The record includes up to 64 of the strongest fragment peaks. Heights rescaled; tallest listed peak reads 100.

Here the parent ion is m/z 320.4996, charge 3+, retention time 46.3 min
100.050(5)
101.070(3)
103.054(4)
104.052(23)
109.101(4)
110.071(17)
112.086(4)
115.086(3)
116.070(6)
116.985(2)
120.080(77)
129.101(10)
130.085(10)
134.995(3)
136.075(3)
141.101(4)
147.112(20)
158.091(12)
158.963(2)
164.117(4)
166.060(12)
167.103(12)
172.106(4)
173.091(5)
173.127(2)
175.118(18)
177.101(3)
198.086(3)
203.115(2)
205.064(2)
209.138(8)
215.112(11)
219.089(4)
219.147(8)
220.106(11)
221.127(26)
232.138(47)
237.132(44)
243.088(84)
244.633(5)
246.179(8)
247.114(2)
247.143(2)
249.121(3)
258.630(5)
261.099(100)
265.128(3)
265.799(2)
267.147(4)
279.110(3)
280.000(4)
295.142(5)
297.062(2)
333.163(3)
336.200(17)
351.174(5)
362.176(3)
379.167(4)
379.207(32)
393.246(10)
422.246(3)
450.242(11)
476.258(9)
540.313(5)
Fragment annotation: 120.080 = immonium F; 232.138 = y2; 237.132 = b2; 379.207 = y3; 104.052 = immonium M; 175.118 = y1; 110.071 = immonium H; 336.200 = b3; 158.091 = y1-NH3; 450.242 = b4; 215.112 = y2-NH3; 209.138 = a2; 351.174 = int. HVN; 112.086 = immonium R-NH3; 362.176 = y3-NH3; 422.246 = a4; 247.114 = y4-NH3^2
Rank 1: VHVNMFGR
Posterior probability: 99%
Other contenders: n/a
Modified residues: none
Calculated monoisotopic mass: 958.4807 Da
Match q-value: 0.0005

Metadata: The digesting enzyme was trypsin. For these measurements the instrument was Q Exactive and fragmentation was done by HCD.